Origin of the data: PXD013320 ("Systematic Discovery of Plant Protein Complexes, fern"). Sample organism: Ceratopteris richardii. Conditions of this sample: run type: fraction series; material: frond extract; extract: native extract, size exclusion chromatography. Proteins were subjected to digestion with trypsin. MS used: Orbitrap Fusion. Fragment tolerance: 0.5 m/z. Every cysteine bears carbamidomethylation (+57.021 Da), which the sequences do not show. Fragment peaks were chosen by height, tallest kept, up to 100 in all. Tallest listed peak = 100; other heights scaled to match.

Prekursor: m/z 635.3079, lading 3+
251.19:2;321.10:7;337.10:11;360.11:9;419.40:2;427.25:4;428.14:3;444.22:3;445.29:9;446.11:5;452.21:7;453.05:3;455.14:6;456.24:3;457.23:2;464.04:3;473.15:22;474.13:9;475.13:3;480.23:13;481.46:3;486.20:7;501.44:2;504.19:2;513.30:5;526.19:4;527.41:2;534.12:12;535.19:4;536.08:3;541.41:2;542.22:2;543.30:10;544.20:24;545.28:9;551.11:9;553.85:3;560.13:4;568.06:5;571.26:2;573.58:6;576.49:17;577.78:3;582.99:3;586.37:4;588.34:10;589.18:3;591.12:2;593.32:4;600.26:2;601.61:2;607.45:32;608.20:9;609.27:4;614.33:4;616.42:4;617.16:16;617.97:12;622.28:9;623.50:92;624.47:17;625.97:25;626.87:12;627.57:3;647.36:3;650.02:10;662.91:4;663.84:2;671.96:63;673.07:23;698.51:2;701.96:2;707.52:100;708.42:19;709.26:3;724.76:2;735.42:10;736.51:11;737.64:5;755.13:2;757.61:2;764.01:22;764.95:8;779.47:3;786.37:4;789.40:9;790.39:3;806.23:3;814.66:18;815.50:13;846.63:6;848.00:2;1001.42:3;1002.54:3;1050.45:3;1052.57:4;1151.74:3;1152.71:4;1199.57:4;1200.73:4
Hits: {"EFTLAEIEHFVNPDDK": "99%"}
Theoretical neutral mass: 1902.9000 Da
Bond coverage: 7 of 15
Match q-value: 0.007
Taxon: Ceratopteris richardii
Residues the ladder does not order: E1-F2, E8-V11, N12-K16
Matched peaks: 360.11 = b3-H2O or y3-NH3 | 473.15 = b4-H2O | 543.30 = y14+++ | 544.20 = b5-H2O | 545.28 = b5-H2O M+1 | 551.11 = y9++ | 588.34 = y5 | 589.18 = y5 M+1 | 607.45 = y10++ | 650.02 = b11-H2O++ | 671.96 = y11++ | 707.52 = y12++ | 764.01 = y13++ | 814.66 = y14++